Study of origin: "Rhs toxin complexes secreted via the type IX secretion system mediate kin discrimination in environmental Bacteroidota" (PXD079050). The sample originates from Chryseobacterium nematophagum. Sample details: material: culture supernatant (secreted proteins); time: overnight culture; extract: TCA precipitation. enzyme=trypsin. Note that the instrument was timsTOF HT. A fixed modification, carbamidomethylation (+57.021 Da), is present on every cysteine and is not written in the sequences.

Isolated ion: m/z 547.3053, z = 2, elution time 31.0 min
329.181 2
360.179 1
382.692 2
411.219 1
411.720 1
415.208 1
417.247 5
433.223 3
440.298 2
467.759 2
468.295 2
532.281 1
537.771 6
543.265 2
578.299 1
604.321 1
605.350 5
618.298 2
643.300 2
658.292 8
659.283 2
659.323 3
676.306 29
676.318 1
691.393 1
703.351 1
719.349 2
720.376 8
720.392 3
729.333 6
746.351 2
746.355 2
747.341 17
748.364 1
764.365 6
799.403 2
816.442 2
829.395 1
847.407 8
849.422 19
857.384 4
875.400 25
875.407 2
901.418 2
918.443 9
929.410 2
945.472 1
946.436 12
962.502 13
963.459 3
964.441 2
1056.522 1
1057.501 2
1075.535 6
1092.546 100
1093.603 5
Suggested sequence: RPTIHDELL 90%
Mods: none
Elemental formula: C48H80N14O15
Error: +3.0 ppm
Share of listed intensity explained: 16%
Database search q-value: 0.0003
Organism: Chryseobacterium nematophagum
Peak identities:
mz,ion
411.720,y7-H2O++
440.298,a4
468.295,b4
605.350,b5
703.351,b6-NH3
720.376,b6
849.422,b7
945.472,b8-NH3
962.502,b8
1093.603,p